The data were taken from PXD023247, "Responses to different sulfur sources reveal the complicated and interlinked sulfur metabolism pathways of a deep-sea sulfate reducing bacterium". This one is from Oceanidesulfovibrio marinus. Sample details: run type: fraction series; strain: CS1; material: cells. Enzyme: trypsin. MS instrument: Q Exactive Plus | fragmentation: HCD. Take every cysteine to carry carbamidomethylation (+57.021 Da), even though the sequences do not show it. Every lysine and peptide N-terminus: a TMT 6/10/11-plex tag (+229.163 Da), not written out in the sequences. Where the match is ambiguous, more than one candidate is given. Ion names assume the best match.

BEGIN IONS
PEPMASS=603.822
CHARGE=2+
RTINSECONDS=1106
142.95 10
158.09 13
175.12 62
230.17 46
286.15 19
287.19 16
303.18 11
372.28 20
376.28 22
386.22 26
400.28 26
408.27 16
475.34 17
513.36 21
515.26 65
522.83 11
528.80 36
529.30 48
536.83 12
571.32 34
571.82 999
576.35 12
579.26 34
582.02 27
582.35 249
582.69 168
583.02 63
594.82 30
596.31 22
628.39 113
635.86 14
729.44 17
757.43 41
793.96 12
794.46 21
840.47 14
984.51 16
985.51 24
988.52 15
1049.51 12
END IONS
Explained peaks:
y1 +R	175.12
y2 +Q	303.18
y4 +EM[+15.9949]	579.26
b1 +G	287.19
b2 +I	400.28
b3 +I	513.36
b4 +D	628.39
b5 +E	757.43
y1-NH3	158.09
y2-NH3	286.15
y3-CH4SO	386.22
y4-CH4SO	515.26
b6-CH4SO	840.47
a2	372.28
a5	729.44
prec-CH4SO++	571.82
prec-H2O++	594.82
tag ion	230.17
Peptide: GIIDEM[+15.9949]QR
Probability correct: 99%
Other possibilities: none in contention
Modifications: oxidation on M6
Calculated mass: 1205.6277 Da
Bonds covered: 7 of 7
Observed mass: 1205.629 Da
Order taken from the database: none